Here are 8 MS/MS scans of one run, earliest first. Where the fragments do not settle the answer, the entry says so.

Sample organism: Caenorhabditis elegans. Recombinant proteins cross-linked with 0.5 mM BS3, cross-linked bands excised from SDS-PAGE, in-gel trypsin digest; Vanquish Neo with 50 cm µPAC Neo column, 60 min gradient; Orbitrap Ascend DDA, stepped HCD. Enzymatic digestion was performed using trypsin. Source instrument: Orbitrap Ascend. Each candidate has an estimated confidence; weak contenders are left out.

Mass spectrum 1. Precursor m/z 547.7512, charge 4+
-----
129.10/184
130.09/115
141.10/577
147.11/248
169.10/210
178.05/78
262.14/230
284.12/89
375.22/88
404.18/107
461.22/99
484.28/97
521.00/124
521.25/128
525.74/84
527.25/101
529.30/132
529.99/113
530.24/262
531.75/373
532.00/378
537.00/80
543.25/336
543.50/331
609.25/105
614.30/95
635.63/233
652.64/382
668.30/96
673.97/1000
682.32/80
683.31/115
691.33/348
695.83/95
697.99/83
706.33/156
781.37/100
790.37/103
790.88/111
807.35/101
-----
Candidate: [+26.0157]-AADDRNETGRPATPTM[+15.9949]EADK 35%; or none of these 65%
Precursor neutral mass: 2186.976 Da
Matched peaks: 129.10 [y1-18], 130.09 [y1-17], 141.10 [a2], 147.11 [y1], 169.10 [b2], 262.14 [y2], 284.12 [b3], 404.18 [y7^2], 461.22 [b13^3], 527.25 [b15^3], 531.75 [precursor-64^4], 532.00 [precursor-64^4 13C], 543.25 [precursor-18^4], 543.50 [precursor-17^4], 609.25 [y5], 635.63 [y17^3], 673.97 [y18^3], 682.32 [b13-18^2], 691.33 [b13^2], 695.83 [y13^2], 781.37 [b15-18^2], 790.37 [b15^2], 790.88 [b15^2 13C], 807.35 [y7]

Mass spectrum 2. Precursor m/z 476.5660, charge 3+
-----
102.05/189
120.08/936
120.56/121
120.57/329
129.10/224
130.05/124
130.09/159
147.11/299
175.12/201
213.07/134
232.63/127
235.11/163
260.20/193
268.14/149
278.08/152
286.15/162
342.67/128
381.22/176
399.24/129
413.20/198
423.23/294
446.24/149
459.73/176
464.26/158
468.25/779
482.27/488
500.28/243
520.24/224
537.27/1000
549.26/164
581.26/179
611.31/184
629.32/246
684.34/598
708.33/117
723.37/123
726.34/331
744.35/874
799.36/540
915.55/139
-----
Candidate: ERITEDFNM[+31.9898]LK 90%
Matched intensity: 70% | Backbone bonds with an ion: 9 of 10 | Precursor neutral mass: 1426.676 Da | Order not shown by the fragments: E1-R2
Matched peaks: 102.05 [a1], 120.08 [immonium F], 129.10 [y1-18], 130.09 [y1-17], 147.11 [y1], 260.20 [y2], 268.14 [b2-18], 278.08 [int(NM[+31.9898])], 286.15 [b2], 342.67 [y5^2], 381.22 [b3-18], 399.24 [b3], 423.23 [y3], 482.27 [b4-18], 500.28 [b4], 520.24 [y4-17], 537.27 [y4], 611.31 [b5-18], 629.32 [b5], 684.34 [y5], 726.34 [b6-18], 744.35 [b6], 799.36 [y6]

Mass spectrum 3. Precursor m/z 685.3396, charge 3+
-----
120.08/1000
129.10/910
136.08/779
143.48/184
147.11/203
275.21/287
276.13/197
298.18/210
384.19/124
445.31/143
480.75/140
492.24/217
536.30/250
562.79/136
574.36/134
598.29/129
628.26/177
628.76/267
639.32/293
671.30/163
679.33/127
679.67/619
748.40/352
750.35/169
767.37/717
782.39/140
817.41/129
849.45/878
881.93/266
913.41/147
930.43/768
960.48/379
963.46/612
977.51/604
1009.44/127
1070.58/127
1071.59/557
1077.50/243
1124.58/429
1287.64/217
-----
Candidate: KYEAFQYFQTC[+71.0371]EAVKK 90%
Matched intensity: 83% | Backbone bonds with an ion: 14 of 15 | Precursor neutral mass: 2052.997 Da | Order not shown by the fragments: A13-V14
Matched peaks: 120.08 [immonium F], 129.10 [y1-18], 136.08 [immonium Y], 147.11 [y1], 275.21 [y2], 276.13 [int(FQ)], 384.19 [b6^2], 445.31 [y4], 480.75 [y8-17^2], 492.24 [b4], 562.79 [y9^2], 574.36 [y5], 639.32 [b5], 679.33 [precursor-18^3], 679.67 [precursor-17^3], 748.40 [y6], 750.35 [b6-17], 767.37 [b6], 817.41 [y13^2], 849.45 [y7], 881.93 [y14^2], 913.41 [b7-17], 930.43 [b7], 960.48 [y8-17], 963.46 [y15^2], 977.51 [y8], 1077.50 [b8], 1124.58 [y9], 1287.64 [y10]

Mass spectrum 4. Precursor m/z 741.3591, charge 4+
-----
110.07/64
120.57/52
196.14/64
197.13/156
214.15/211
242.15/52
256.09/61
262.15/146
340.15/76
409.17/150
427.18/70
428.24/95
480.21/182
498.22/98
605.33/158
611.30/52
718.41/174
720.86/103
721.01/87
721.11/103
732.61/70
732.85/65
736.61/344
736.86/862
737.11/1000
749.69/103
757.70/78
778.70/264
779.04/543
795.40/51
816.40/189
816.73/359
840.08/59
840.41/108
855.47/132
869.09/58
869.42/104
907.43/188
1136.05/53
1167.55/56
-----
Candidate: QIDSALSSGTVM[+15.9949]RDSNGEEIHLTLESR selected as M+1 45%; or QIDSALSSGTVM[+15.9949]RDSN[+0.9840]GEEIHLTLESR 25%; or none of these 30%
A deamidated peptide is hard to tell from a heavier isotope of the unmodified one.
Precursor neutral mass: 2961.407 Da (M+1 peak)
Matched peaks for the leading candidate: 110.07 [immonium H], 214.15 [a2], 242.15 [b2], 262.15 [y2], 340.15 [b3-17], 427.18 [b4-17], 428.24 [y7^2], 498.22 [b5-17], 605.33 [y5], 611.30 [b6-17], 718.41 [y6], 736.61 [precursor-18^4], 736.86 [precursor-17^4], 737.11 [precursor-17^4 13C], 749.69 [y20^3], 778.70 [y21^3], 779.04 [y21^3 13C], 816.40 [y22^3], 816.73 [y22^3 13C], 840.08 [y23^3], 840.41 [y23^3 13C], 855.47 [y7], 869.09 [y24^3], 869.42 [y24^3 13C], 907.43 [y25^3], 1167.55 [y21^2]

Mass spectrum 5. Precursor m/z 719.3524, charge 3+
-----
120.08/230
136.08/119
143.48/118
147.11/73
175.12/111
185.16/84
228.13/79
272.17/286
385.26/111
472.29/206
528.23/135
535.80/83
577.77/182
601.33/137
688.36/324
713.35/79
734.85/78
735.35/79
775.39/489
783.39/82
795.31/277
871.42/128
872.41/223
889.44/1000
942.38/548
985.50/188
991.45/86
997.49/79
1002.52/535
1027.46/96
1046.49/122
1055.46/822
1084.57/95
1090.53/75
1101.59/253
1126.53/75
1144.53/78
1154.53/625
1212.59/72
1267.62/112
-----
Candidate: RSWM[+31.9898]SDFIVLNSSESLPR 45%; or RSW[+31.9898]MSDFIVLNSSESLPR 40%; or none of these 15%
The doubt is over which residue is modified.
Precursor neutral mass: 2155.035 Da
Matched peaks for the leading candidate: 120.08 [immonium F], 175.12 [y1], 228.13 [y4-17^2], 272.17 [y2], 385.26 [y3], 472.29 [y4], 528.23 [b8^2], 577.77 [b9^2], 601.33 [y5], 688.36 [y6], 713.35 [precursor-18^3], 734.85 [b12^2], 735.35 [b12^2 13C], 775.39 [y7], 795.31 [b6], 871.42 [y8-18], 872.41 [y8-17], 889.44 [y8], 942.38 [b7], 985.50 [y9-17], 1002.52 [y9], 1027.46 [a8], 1055.46 [b8], 1084.57 [y10-17], 1101.59 [y10], 1126.53 [a9], 1154.53 [b9], 1267.62 [b10]

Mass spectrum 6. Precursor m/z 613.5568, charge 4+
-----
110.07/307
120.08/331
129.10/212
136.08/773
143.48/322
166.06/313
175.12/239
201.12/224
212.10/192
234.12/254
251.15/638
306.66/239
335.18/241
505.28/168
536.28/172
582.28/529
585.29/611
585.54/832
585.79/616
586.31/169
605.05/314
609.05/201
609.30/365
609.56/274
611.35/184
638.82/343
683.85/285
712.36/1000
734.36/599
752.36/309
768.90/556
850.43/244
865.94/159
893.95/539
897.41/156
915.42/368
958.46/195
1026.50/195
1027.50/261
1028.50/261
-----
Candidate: IHGDLESYIFLHELDGDK[+57.0215]HR 25%; or IHGDLESYIFLHELDGDKH[+57.0215]R 25%; or IHGDLESYIFLHELDGD[+57.0215]KHR 10%; or none of these 40%
The doubt is over which residue is modified.
Precursor neutral mass: 2450.198 Da
Matched peaks for the leading candidate: 110.07 [immonium H], 120.08 [immonium F], 136.08 [immonium Y], 175.12 [y1], 212.10 [b4^2], 251.15 [b2], 306.66 [y4^2], 335.18 [y5^2], 536.28 [b5], 582.28 [y9^2], 585.29 [y19^4], 585.54 [y19^4 13C], 585.79 [y19^4 13C2], 609.05 [precursor-18^4], 609.30 [precursor-17^4], 609.56 [precursor-17^4 13C], 638.82 [y10^2], 712.36 [y11^2], 734.36 [y18^3], 752.36 [b7], 768.90 [y12^2], 850.43 [y13^2], 893.95 [y14^2], 897.41 [b8-18], 915.42 [b8], 958.46 [y15^2], 1026.50 [y8], 1028.50 [b9]

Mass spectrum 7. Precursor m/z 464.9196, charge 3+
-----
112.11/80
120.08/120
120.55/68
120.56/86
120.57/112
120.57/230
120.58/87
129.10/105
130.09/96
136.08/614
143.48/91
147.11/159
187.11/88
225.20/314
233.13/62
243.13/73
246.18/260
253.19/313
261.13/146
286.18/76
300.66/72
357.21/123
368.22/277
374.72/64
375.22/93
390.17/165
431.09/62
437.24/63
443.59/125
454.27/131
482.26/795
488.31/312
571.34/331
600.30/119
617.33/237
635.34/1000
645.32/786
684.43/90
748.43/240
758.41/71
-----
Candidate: [+26.0157]-ILDNYLM[+15.9949]LEVK 90%
Matched intensity: 85% | Backbone bonds with an ion: 9 of 10 | Precursor neutral mass: 1391.737 Da | Order not shown by the fragments: I1-L2
Matched peaks: 112.11 [a1], 129.10 [y1-18], 130.09 [y1-17], 136.08 [immonium Y], 147.11 [y1], 225.20 [a2], 233.13 [int(LM[+15.9949]-28)], 243.13 [int(LE)], 246.18 [y2], 253.19 [b2], 261.13 [int(LM[+15.9949])], 357.21 [y3-18], 368.22 [b3], 374.72 [y6^2], 375.22 [y3], 390.17 [int(M[+15.9949]LE)], 443.59 [precursor-64^3], 454.27 [a4], 482.26 [b4], 488.31 [y4], 571.34 [y5-64], 617.33 [y5-18], 635.34 [y5], 645.32 [b5], 684.43 [y6-64], 748.43 [y6], 758.41 [b6]

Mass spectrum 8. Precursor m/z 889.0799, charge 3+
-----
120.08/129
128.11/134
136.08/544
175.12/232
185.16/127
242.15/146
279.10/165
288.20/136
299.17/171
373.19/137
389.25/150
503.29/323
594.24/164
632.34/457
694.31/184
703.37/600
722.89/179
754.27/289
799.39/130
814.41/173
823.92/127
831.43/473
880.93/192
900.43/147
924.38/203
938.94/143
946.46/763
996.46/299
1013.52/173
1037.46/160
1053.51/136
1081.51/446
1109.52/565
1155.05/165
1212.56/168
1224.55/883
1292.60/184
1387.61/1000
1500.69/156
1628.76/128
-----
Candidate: VLC[+57.0215]TEC[+47.9847]IGIGAIYDYDQAENTLR 85%; or none of these 15%
Matched intensity: 74% | Backbone bonds with an ion: 16 of 22 | Precursor neutral mass: 2664.218 Da | Order not shown by the fragments: V1-C3, T4-C6, I7-G8, G10-A11
Matched peaks: 136.08 [immonium Y], 175.12 [y1], 185.16 [a2], 242.15 [int(IGA)], 279.10 [int(YD)], 288.20 [y2], 299.17 [int(GIGA)], 373.19 [b3], 389.25 [y3], 503.29 [y4], 632.34 [y5], 694.31 [y11^2], 703.37 [y6], 754.27 [b6], 814.41 [y7-17], 831.43 [y7], 924.38 [b8], 946.46 [y8], 1037.46 [b9], 1109.52 [y9], 1224.55 [y10], 1387.61 [y11], 1500.69 [y12], 1628.76 [y14]